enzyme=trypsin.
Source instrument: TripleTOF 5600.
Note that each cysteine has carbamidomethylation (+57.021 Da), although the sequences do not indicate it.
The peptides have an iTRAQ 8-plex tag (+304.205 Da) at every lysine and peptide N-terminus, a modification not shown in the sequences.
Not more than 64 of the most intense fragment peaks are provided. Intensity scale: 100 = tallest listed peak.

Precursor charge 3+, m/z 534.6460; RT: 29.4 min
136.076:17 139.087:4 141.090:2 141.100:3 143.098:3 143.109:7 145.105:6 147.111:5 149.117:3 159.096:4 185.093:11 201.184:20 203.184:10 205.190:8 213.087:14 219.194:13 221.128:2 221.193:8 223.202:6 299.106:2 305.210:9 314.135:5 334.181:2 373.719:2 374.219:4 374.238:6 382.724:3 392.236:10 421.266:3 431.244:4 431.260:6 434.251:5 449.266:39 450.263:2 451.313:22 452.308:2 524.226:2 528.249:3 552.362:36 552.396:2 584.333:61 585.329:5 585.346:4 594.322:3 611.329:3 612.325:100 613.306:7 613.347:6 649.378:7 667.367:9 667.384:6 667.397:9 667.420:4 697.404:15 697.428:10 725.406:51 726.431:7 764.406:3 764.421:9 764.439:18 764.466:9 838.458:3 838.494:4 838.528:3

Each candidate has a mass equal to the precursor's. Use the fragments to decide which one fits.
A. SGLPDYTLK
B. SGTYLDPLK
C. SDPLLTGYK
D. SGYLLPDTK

D
The number of matched b and y ions is 2 for A, 2 for B, 1 for C and 9 for D.

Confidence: 99%
Peak identities:
612.325	b_3+
584.333	a_3+
725.406	b_4+
449.266	b_2+
552.362	y_2+
451.313	y_1+
764.439	y_4+
136.076	immonium Y
213.087	int. PD
392.236	b_1+
667.397	y_3+
305.210	tag ion
649.378	y_3-H2O+
431.260	b_2-H2O+
314.135	int. PDT
838.494	b_5+
382.724	y_4++
594.322	b_3-H2O+
421.266	a_2+
373.719	y_4-H2O++